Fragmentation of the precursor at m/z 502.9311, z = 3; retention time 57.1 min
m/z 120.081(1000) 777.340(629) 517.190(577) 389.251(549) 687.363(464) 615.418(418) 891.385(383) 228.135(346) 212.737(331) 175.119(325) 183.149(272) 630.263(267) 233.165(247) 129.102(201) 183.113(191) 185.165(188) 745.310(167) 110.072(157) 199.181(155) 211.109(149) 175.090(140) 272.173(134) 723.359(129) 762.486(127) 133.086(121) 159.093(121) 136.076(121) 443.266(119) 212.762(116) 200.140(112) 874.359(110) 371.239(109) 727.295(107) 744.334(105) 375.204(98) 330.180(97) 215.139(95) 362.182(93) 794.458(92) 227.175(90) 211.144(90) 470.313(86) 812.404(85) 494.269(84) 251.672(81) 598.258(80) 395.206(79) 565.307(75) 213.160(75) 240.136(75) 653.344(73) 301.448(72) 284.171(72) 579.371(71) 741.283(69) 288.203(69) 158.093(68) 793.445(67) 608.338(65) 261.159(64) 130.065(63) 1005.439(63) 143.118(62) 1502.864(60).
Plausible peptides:
1. EKENDEFLITLR, probability 0.99
Monoisotopic mass: 1505.7726 Da | Matched intensity: 28% | Bonds covered: 6 of 11 | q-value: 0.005 | Measured neutral mass: 1505.771 Da | Order taken from the database: E1-E6
Fragment assignments:
imm. F: 120.081
y1-NH3: 158.093
y1: 175.119
b2-H2O: 240.136
y4²⁺: 251.672
y2: 288.203
y3-H2O: 371.239
y3: 389.251
y5: 615.418
b6-H2O: 727.295
y6: 762.486
b7-H2O: 874.359

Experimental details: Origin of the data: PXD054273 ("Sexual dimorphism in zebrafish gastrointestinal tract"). The biological source of the sample is Danio rerio. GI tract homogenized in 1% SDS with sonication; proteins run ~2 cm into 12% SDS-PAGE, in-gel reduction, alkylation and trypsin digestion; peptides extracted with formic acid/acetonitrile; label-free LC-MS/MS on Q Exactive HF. Sample conditions: material: gastrointestinal tract. Cleaved with trypsin. Precursors were fragmented using HCD; instrument: Q Exactive HF.